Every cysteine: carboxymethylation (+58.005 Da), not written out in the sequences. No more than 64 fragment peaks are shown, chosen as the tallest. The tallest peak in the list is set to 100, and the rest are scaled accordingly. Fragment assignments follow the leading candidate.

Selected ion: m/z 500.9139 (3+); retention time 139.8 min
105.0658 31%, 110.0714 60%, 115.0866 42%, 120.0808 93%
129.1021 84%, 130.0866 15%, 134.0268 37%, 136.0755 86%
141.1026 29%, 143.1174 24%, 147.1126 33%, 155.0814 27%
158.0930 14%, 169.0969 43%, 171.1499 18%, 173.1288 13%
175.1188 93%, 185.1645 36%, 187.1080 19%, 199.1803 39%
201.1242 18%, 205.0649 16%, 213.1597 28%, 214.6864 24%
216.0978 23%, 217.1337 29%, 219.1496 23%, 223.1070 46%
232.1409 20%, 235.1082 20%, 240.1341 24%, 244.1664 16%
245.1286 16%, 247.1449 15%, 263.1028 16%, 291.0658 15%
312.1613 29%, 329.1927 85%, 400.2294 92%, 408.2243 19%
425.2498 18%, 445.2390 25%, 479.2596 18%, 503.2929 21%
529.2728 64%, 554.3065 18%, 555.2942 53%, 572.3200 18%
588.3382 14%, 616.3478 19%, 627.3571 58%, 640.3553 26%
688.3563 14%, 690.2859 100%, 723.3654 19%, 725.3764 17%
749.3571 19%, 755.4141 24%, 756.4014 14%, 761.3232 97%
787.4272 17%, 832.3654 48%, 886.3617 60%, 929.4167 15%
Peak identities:
y1: 175.1188
y2: 232.1409
y3: 329.1927
y4: 400.2294
y5: 529.2728
y6: 690.2859
y7: 761.3232
y8: 832.3654
y9: 929.4167
b4: 425.2498
b5: 572.3200
y1-NH3: 158.0930
b2-NH3: 240.1341
b2-H2O²⁺: 120.0808
b4-NH3: 408.2243
b5-H2O: 554.3065
b5-NH3: 555.2942
int. AP-CO: 141.1026
int. PG: 155.0814
int. AP: 169.0969
int. PF-CO: 217.1337
int. PF: 245.1286
int. CE: 291.0658
Putative IDs:
1) QKAPFPAACEAPGR, 99%
Chemical formula: C65H101N19O20S | Precursor mass error: +0.5 ppm | Share of listed intensity explained: 47% | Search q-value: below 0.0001 | From protein: Bassoon presynaptic cytomatrix protein (BSN, F6T4B8) | Protein positions: 2478-2491 | Taxon: Callithrix jacchus | Precursor neutral mass: 1499.720 Da

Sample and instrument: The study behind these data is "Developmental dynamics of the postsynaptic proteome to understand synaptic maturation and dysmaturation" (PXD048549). Organisms in this study: Callithrix jacchus and Mus musculus. The proteins were cleaved with trypsin. Acquisition details: instrument Q Exactive HF-X, fragmentation HCD.